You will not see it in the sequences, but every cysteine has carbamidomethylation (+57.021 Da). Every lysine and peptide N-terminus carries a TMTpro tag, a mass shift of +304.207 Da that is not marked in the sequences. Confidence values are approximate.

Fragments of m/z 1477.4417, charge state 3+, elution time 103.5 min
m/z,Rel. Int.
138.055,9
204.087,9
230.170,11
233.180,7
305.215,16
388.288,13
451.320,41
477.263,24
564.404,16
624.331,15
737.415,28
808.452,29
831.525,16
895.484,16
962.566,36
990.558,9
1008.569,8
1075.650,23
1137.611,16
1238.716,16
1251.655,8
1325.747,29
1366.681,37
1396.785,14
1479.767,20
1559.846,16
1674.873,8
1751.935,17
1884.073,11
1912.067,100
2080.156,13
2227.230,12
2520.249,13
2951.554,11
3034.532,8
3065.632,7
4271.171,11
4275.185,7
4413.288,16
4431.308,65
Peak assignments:
m/z 305.215: intact tag
m/z 451.320: y1
m/z 477.263: b2
m/z 564.404: y2
m/z 624.331: b3
m/z 737.415: b4
m/z 808.452: b5
m/z 831.525: y5
m/z 895.484: b6
m/z 962.566: y6
m/z 990.558: b7-H2O
m/z 1008.569: b7
m/z 1075.650: y7
m/z 1137.611: b8
m/z 1238.716: y8
m/z 1251.655: b9
m/z 1325.747: y9
m/z 1366.681: b10
m/z 1396.785: y10
m/z 1479.767: b11
m/z 1559.846: y11
m/z 1674.873: y12
m/z 1884.073: a12
m/z 1912.067: b12
m/z 2080.156: b14
m/z 2227.230: b15
m/z 2951.554: y21
m/z 3034.532: b22
Leading candidate: GDFLASLENDIKPAFGTNQEDYASYIMN(-nh3)GIIK (prob. 70%)

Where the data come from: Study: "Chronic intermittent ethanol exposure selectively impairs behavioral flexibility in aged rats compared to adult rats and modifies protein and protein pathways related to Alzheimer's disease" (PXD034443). Derived from Rattus norvegicus. Proteins were subjected to digestion with trypsin. The instrument in this experiment was Q Exactive HF.